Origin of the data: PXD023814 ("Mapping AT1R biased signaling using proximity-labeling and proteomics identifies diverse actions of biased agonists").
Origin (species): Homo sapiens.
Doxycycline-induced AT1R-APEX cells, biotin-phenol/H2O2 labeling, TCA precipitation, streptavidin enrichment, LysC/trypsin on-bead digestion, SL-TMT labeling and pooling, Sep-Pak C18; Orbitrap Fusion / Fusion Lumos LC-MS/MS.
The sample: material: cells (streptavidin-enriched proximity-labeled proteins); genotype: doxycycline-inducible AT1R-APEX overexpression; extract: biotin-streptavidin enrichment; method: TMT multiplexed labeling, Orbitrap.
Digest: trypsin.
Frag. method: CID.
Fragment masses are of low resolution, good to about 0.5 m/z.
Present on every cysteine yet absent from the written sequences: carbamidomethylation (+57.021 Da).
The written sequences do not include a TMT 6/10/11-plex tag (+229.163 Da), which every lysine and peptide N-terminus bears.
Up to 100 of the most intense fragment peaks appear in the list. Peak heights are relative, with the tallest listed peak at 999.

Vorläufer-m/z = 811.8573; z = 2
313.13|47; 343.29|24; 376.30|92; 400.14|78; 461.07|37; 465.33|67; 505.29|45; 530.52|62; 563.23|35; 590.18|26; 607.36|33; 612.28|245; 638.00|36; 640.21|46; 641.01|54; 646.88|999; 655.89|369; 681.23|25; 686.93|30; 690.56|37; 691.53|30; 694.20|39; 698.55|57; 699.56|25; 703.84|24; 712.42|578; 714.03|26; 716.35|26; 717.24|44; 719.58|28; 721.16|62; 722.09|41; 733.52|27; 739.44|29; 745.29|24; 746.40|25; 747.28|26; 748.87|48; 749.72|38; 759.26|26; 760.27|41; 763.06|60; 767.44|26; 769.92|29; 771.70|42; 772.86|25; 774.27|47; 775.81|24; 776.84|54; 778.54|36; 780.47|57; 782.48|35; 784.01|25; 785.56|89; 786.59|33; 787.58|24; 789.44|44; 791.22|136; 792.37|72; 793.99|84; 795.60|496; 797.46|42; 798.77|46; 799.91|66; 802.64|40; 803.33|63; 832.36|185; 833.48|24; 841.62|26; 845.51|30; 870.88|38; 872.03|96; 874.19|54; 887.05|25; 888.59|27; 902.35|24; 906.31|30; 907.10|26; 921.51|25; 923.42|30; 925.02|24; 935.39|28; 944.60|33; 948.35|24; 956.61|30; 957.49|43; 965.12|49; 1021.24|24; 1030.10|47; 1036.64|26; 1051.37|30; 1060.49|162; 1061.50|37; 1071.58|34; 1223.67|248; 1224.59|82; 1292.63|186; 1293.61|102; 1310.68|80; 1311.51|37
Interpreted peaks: y_2 +MY at 313.13; y_3 +S at 400.14; y_4 +Y at 563.23; y_5 +M at 694.20; y_6 +P at 791.22; y_7 +D at 906.31; b_1 +L at 343.29; b_4 +MNE at 717.24; b_5 +D at 832.36; b_7 +PM at 1060.49; b_8 +Y at 1223.67; b_9 +S at 1310.68; b_9-18 at 1292.63; y_6 iso1 at 792.37; b_5 iso1 at 833.48; b_7 iso1 at 1061.50; b_8 iso1 at 1224.59; b_9 iso1 at 1311.51
Best match: LMNEDPMYSMY
Confidence: secure, 99%
Modified residues: only the fixed ones
Elemental formula: C68[13C]4H108N13[15N]O22S3
Calculated mass: 1621.7029 Da
Share of listed intensity explained: 21%
Backbone bonds with an ion: 7 of 10
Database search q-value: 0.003
Measured neutral mass: 1621.700 Da